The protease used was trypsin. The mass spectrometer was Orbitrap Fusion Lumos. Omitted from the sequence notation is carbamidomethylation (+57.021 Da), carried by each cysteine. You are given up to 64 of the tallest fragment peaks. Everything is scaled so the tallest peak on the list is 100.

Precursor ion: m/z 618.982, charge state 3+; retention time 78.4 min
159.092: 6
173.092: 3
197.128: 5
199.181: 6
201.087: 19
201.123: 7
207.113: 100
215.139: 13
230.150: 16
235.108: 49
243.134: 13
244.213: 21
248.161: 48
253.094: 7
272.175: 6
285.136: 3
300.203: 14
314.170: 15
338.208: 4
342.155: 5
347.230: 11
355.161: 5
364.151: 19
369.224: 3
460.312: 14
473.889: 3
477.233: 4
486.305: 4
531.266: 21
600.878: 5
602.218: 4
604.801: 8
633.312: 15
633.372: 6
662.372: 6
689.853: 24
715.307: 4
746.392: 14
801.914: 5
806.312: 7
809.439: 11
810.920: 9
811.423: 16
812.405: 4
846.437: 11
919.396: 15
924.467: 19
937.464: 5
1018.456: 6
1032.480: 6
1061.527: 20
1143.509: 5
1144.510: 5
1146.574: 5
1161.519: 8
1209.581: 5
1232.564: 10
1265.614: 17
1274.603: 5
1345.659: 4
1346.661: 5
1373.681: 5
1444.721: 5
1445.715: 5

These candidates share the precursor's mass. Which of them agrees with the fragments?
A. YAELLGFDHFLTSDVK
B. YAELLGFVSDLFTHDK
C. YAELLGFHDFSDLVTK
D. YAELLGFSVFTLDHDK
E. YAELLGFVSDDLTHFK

Answer C: YAELLGFHDFSDLVTK.

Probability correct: 99%
Peak annotations: {"a2": 207.113, "b2": 235.108, "y2": 248.161, "y12++": 689.853, "y9++": 531.266, "y9": 1061.527, "y8": 924.467, "b3": 364.151, "internal AE": 201.087, "y11": 1265.614, "y2-H2O": 230.150, "y14++ isotope": 811.423, "y11++": 633.312, "internal AEL": 314.170, "y4": 460.312, "y13++": 746.392, "internal EL": 243.134, "internal EL-CO": 215.139, "y3": 347.230, "y7": 809.439, "y15++": 846.437, "y14++": 810.920, "y10++": 604.801, "internal HD": 253.094, "internal VT": 201.123, "y6": 662.372, "y14-H2O++": 801.914, "internal GFH": 342.155, "b4": 477.233, "internal AE-CO": 173.092, "internal FH": 285.136}